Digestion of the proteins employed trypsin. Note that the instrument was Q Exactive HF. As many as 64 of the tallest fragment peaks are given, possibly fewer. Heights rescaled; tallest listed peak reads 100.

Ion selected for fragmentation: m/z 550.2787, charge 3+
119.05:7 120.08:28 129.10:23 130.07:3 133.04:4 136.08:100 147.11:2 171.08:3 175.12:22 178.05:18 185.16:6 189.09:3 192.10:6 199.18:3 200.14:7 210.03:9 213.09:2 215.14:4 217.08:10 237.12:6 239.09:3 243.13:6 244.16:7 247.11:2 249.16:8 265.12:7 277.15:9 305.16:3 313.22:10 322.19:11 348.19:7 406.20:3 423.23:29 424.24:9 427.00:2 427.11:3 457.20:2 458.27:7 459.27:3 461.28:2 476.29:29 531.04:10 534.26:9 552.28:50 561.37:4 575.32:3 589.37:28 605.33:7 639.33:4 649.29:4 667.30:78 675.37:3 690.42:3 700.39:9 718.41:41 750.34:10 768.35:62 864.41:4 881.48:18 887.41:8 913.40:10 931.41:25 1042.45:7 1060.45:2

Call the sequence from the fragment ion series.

The precursor has m/z 550.2787 and charge 3+, which gives a neutral mass of 1647.814 Da.

The y series goes from the C-terminus, and its starting value is water plus a proton (19.018):
y1 175.12: +156.10 = R
y2 322.19: +147.07 = F
y3 423.23: +101.04 = T
y4 552.28: +129.05 = E
y5 667.30: +115.02 = D
y6 768.35: +101.05 = T
y7 931.41: +163.06 = Y
y8 1060.45: +129.04 = a gap consistent with E
The gap from the last y ion to the whole peptide (MH+) is 588.37, which corresponds to an unread stretch

Reading from the N-terminal end, the b series starts at a proton (1.007):
b2 200.14: +199.13 = a gap, perhaps A + K
b3 313.22: +113.08 = L/I
b4 476.29: +163.07 = Y
b5 589.37: +113.08 = L/I
b6 718.41: +129.04 = a gap consistent with E

Partial sequence: [gap 199.13]LYL[gap 129.04]YTDETFR. Any L could be I.

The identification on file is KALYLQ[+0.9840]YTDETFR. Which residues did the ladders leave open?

199.13 = KA (calculated 199.132)
129.04 = Q[+0.9840] (calculated 129.043)
Whole peptide: calculated 1647.814 Da, measured 1647.814.

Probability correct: 99%
Assignments: 120.08 = imm(F), 136.08 = imm(Y), 175.12 = y1, 189.09 = int TD-CO, 200.14 = b2, 215.14 = int LQ[+0.9840]-CO, 217.08 = int TD, 237.12 = int YT-CO, 243.13 = int LQ[+0.9840], 247.11 = int YT-H2O, 249.16 = int LY-CO, 265.12 = int YT, 277.15 = int LY, 305.16 = y2-NH3, 313.22 = b3, 322.19 = y2, 348.19 = int ALY, 423.23 = y3, 457.20 = y7-H2O++, 458.27 = b4-H2O, 461.28 = int ALYL, 476.29 = b4, 534.26 = y4-H2O, 552.28 = y4, 561.37 = a5, 589.37 = b5, 649.29 = y5-H2O, 667.30 = y5, 690.42 = a6, 718.41 = b6, 750.34 = y6-H2O, 768.35 = y6, 913.40 = y7-H2O, 931.41 = y7, 1042.45 = y8-H2O, 1060.45 = y8